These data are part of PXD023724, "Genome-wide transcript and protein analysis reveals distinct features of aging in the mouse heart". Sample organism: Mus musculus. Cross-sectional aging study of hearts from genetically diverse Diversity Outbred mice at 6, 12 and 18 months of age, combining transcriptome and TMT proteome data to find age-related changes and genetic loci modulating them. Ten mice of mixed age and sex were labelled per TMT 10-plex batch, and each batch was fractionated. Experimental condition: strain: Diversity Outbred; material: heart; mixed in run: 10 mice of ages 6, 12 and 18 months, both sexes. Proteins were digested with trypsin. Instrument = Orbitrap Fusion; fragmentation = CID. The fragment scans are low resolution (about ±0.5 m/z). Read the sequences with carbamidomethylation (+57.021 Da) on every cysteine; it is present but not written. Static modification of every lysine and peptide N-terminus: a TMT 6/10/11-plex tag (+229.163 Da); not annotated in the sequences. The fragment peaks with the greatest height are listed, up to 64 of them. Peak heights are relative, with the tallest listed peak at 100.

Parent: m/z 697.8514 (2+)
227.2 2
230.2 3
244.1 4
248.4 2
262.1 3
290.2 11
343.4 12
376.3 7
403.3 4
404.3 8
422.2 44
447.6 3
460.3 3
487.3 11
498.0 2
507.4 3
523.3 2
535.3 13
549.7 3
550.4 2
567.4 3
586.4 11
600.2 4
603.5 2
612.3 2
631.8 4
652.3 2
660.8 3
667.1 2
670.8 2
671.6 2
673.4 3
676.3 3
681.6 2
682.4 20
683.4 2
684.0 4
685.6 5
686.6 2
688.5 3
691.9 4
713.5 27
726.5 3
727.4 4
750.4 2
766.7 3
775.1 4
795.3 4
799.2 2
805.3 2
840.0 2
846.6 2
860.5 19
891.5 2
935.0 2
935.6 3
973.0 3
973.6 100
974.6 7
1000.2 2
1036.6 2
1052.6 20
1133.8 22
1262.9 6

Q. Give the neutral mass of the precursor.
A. 1393.688 Da. Working: subtract the proton mass 1.00728 from the m/z, then multiply by 2.

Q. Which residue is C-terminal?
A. Asparagine, written N.

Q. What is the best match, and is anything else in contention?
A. LPCIFICEN (near certain)

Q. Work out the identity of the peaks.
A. 262.1 [y2], 422.2 [y3], 535.3 [y4], 682.4 [y5], 1052.6 [y8], 343.4 [b1], 713.5 [b4], 860.5 [b5], 973.6 [b6], 1133.8 [b7], 244.1 [y2-H2O], 404.3 [y3-H2O], 685.6 [a4], 683.4 [y5+i], 974.6 [b6+i]

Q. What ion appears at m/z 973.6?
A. Ion: b6. m/z: 973.6. Corresponds to the first 6 residues (LPCIFI), charge 1+.

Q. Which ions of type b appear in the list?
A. b1, b4, b5, b6 and b7.